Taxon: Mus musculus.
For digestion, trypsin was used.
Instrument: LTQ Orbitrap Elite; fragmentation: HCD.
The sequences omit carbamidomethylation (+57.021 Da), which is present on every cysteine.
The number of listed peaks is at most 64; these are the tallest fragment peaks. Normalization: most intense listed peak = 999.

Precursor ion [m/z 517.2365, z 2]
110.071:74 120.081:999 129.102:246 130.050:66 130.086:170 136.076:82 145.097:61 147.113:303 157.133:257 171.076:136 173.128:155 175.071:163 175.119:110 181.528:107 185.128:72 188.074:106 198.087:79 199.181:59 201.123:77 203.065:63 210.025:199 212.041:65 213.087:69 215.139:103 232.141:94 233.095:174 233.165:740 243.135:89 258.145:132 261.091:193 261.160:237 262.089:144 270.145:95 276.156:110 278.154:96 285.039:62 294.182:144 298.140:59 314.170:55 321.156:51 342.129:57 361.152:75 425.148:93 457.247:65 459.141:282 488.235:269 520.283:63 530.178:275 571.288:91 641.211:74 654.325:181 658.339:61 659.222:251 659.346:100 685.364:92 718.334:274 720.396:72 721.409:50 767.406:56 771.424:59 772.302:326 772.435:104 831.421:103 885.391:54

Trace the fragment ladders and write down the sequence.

The neutral mass is 1032.458 Da for the 2+ precursor at m/z 517.2365.

Stepping through the y ions from the C-terminus, beginning from water plus a proton (19.018):
y1 147.113: +128.095 = K
y2 294.182: +147.069 = F
y3 457.247: +163.065 = Y
y4 571.288: +114.041 = N
y5 718.334: +147.046 = M(+15.99)
y6 831.421: +113.087 = L/I
Spacing between the final y ion and MH+: 202.04 = possibly D + S (order not shown)

What the steps support is <gap 202.04>LM(+15.99)NYFK; they leave the rest open. L is written for L/I.

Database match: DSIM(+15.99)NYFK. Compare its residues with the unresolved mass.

- DS: calculated 202.059, observed 202.04
Peptide mass: 1032.459 Da (calculated).

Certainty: 99%
Identified fragments: {"120.08": "immonium F", "129.10": "y1-H2O", "130.09": "y1-NH3", "136.08": "immonium Y", "147.11": "y1", "175.07": "a2", "203.07": "b2", "294.18": "y2", "298.14": "b3-H2O", "425.15": "internal-M(+15.99)NY", "457.25": "y3", "571.29": "y4", "654.33": "y5-CH4SO", "718.33": "y5", "767.41": "y6-CH4SO", "831.42": "y6"}